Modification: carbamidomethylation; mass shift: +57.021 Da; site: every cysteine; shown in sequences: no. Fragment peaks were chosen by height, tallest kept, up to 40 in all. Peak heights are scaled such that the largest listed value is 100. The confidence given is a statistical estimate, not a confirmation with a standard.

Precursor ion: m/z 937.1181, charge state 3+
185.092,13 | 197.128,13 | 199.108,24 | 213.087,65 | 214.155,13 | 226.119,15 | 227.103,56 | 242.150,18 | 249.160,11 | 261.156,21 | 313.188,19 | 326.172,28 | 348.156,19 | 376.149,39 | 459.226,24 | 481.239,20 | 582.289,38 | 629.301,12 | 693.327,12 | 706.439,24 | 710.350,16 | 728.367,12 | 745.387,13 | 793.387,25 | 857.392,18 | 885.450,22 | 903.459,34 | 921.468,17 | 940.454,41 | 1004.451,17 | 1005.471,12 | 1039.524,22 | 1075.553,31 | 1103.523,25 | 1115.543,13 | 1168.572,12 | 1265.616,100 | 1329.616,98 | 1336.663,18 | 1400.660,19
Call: QLAYSTVGTPDYIAPEVFM(+15.99)QTGYNK 0.99
PTMs: oxidation on M19; Formula: C127H189N29O41S; Theoretical neutral mass: 2808.3316 Da; Mass error: +0.3 ppm; Bonds covered: 12 of 24; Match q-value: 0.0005; Organism: Homo sapiens
Fragment assignments:
* 185.092 = int PD-CO
* 199.108 = int TP
* 213.087 = int PD
* 214.155 = a2
* 227.103 = int PE
* 242.150 = b2
* 261.156 = y2
* 313.188 = b3
* 326.172 = int PEV
* 376.149 = int PDY
* 459.226 = b4-NH3
* 481.239 = y4
* 582.289 = y5
* 693.327 = y6-NH3
* 710.350 = y6
* 745.387 = b7-H2O
* 793.387 = y7-CH4SO
* 857.392 = y7
* 903.459 = b9-H2O
* 921.468 = b9
* 940.454 = y8-CH4SO
* 1004.451 = y8
* 1039.524 = y9-CH4SO
* 1103.523 = y9
* 1115.543 = b11-H2O
* 1168.572 = y10-CH4SO
* 1265.616 = y11-CH4SO
* 1329.616 = y11
* 1336.663 = y12-CH4SO
* 1400.660 = y12

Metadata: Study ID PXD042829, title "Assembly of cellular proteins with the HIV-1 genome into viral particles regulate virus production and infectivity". Source species: Homo sapiens. The sample: strain: SupT1; material: Flag immunoprecipitate from cell lysate. The peptides come from proteins digested with trypsin. Instrument used: Q Exactive. Processing: isotope clusters collapsed and converted to charge 1; other peaks left as measured.